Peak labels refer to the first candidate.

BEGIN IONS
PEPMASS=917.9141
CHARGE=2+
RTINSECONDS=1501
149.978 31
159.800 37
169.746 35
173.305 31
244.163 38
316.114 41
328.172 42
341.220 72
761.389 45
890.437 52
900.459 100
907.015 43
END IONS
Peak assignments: 761.389 (y6) | 890.437 (y7)
Peptide: SDLNMQQQEEEEKAR 60%
Precursor neutral mass: 1833.814 Da

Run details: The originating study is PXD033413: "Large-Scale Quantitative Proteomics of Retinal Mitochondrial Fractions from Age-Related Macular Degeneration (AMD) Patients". The biological source of the sample is Homo sapiens. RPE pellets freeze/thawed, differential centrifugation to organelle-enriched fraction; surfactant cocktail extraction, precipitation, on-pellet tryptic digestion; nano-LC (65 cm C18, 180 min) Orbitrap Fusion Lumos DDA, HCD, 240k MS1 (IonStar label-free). Experimental condition: material: retinal pigment epithelium, organelle-enriched fraction; clinical group: no AMD (Minnesota Grading System stage 1). Peptides were generated by digestion with trypsin. Source instrument: Orbitrap Fusion Lumos.